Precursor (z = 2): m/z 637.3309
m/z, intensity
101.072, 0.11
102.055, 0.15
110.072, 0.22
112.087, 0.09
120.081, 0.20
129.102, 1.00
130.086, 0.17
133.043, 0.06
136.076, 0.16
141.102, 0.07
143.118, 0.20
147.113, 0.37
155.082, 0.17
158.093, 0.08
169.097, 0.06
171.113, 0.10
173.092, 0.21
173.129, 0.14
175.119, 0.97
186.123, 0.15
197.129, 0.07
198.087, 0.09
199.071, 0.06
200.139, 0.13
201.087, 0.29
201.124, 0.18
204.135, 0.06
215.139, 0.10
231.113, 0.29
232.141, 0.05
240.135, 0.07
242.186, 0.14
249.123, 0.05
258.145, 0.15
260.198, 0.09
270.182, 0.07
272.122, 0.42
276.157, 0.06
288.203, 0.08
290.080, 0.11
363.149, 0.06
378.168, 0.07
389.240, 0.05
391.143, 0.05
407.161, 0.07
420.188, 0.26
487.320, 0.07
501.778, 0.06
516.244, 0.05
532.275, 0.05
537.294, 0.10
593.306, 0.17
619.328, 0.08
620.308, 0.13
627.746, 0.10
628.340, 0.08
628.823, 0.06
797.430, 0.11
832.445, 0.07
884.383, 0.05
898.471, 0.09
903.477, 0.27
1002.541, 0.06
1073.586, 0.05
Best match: AEAVADKAELEK
Match probability: 90%
Chemical formula: C54H92N14O21
Monoisotopic mass: 1272.6561 Da
Backbone bonds with an ion: 7 of 11
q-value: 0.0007
Protein match: Ran GTPase-activating protein 1 (Rangap1, P46061)
Location: 314-325
Species: Mus musculus
Neutral mass: 1272.647 Da
Cleavage: one end was not made by the enzyme
Residues the ladder does not order: A1-E2, D6-E9
Identified fragments: y1-H2O = 129.102, b3 = 272.122, y1 = 147.113, b2 = 201.087, y8 = 903.477, a2 = 173.092, y1-NH3 = 130.086, y11-NH3^2+ = 593.306, imm. E = 102.055, y2-H2O = 258.145, y10^2+ = 537.294, p-H2O^2+ = 628.340, y7 = 832.445, y9 = 1002.541, y2 = 276.157, p-NH3^2+ = 628.823, y9^2+ = 501.778, y3 = 389.240, y10 = 1073.586

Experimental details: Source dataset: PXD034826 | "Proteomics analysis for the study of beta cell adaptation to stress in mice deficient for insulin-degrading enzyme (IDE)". Species of origin: Mus musculus. Sample details: strain: NOD; material: pancreatic islets. Digestion was done with trypsin. The instrument was timsTOF. Peaks come from MaxQuant's processed lists, in which most multiply charged fragments are given as 1+.